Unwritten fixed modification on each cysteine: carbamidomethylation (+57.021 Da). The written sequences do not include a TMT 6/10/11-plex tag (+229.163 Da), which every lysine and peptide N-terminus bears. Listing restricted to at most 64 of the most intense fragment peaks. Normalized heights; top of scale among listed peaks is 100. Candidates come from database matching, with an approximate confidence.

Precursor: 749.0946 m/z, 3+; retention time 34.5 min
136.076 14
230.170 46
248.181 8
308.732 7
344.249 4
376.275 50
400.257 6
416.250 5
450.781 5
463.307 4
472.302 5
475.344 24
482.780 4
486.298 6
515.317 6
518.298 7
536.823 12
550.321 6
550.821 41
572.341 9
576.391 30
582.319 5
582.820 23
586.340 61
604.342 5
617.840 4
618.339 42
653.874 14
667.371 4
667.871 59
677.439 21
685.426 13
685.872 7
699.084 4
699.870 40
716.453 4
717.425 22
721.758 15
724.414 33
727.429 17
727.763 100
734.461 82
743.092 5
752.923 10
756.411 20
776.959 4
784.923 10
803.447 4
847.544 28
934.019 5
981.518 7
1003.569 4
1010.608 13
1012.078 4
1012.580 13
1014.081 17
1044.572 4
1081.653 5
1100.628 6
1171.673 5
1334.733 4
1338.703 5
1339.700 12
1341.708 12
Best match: M(ox)KETAEAYLGTTVK (confidence 0.99)
PTMs: oxidation on M1
Mass error: -1.1 ppm
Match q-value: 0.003
Ion assignments: 376.28 -> y1 | 475.34 -> y2 | 576.39 -> y3 | 677.44 -> y4 | 847.54 -> y6 | 1010.61 -> y7 | 1081.65 -> y8 | 734.46 -> b2 | 482.78 -> b4^2 | 518.30 -> b5^2 | 582.82 -> b6^2 | 618.34 -> b7^2 | 699.87 -> b8^2 | 756.41 -> b9^2 | 784.92 -> b10^2 | 716.45 -> b2-18 | 1100.63 -> b6-64 | 1171.67 -> b7-64 | 1334.73 -> b8-64 | 727.76 -> precursor-64^3 | 743.09 -> precursor-18^3 | 136.08 -> Y immonium | 230.17 -> tag ion

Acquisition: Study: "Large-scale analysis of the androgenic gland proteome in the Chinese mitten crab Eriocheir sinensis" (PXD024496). Organism of origin: Eriocheir sinensis. Recorded for this sample: material: androgenic gland. Digested with trypsin. Spectra from Q Exactive HF, fragmentation method HCD.